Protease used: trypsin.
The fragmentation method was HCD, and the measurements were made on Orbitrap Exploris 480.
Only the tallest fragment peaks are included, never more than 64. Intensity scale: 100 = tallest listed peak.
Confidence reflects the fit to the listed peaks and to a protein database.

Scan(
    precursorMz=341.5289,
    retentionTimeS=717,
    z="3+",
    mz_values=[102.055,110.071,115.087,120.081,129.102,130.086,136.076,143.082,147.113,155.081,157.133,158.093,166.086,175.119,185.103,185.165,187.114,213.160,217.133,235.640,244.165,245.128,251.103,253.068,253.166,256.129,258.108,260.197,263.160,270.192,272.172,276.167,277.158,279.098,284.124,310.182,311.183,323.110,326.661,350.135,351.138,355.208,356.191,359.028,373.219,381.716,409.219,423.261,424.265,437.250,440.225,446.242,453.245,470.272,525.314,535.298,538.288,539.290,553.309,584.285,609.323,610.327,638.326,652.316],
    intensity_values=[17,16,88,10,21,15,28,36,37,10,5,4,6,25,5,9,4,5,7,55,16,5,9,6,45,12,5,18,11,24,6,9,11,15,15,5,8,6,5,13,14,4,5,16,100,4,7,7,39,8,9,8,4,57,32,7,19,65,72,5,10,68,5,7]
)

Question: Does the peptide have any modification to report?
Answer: The answer is no.

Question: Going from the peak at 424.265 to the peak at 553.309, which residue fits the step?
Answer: For a gap of 129.044, the match is glutamate (E), with residue mass 129.043.

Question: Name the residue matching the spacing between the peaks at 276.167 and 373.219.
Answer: Subtraction gives 97.052, which matches the residue mass of proline (P) (97.053).

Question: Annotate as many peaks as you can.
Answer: imm. E at 102.055 | y1-NH3+ at 158.093 | y1+ at 175.119 | y3++ at 187.114 | y4++ at 235.640 | b2-NH3+ at 253.166 | b2+ at 270.192 | y2+ at 276.167 | b5++ at 277.158 | int. PGE at 284.124 | int. RPG at 311.183 | y3-H2O+ at 355.208 | y3-NH3+ at 356.191 | y3+ at 373.219 | b4+ at 424.265 | int. RPGE at 440.225 | y8-H2O++ at 446.242 | y4-NH3+ at 453.245 | y4+ at 470.272 | a5+ at 525.314 | b5-H2O+ at 535.298 | b5+ at 553.309 | y6-H2O+ at 638.326

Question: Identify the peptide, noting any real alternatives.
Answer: LRPGEPPTR [99%]

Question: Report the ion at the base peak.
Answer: m/z 373.219 is due to y3+, that is, the last 3 residues (PTR), charge 1+.

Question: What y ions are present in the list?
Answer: y1, y2, y3 and y4.